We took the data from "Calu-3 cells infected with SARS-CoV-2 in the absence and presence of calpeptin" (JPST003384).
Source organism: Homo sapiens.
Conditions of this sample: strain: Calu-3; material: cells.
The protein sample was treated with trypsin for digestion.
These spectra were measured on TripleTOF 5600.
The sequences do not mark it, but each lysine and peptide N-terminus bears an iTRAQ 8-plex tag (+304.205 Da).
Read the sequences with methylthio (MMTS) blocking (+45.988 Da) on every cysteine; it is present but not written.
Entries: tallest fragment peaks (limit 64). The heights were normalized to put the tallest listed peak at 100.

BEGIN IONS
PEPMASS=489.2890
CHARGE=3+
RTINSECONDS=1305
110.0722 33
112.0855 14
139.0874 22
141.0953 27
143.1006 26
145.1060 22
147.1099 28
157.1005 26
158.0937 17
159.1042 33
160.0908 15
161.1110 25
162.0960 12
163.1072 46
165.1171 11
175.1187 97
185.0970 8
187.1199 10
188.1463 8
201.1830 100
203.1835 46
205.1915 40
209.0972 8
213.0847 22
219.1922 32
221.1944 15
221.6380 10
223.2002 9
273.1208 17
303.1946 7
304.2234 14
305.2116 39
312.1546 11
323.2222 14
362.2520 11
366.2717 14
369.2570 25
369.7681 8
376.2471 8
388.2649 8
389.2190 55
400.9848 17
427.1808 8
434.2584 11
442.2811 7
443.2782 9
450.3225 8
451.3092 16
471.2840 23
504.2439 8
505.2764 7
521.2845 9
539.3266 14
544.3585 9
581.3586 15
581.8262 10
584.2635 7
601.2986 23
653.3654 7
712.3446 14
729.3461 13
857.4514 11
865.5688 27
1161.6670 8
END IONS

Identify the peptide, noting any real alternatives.
KQPDVDR
ID confidence: 0.99

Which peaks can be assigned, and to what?
112.0855 imm. R-NH3, 158.0937 y1-NH3, 175.1187 y1, 273.1208 y2-NH3, 305.2116 whole tag, 312.1546 internal PDV, 369.2570 b1^2, 389.2190 y3, 427.1808 internal PDVD, 504.2439 y4, 539.3266 b4^2, 584.2635 y5-NH3, 601.2986 y5, 729.3461 y6, 865.5688 b2

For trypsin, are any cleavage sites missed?
The number of missed sites is 1: after K1.

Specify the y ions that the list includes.
y1, y3, y4, y5 and y6.

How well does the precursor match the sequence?
The deviation from the calculated m/z of 489.2909 is -4.0 ppm.

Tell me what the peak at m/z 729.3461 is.
m/z 729.3461 is y6: the last 6 residues (QPDVDR), charge 1+.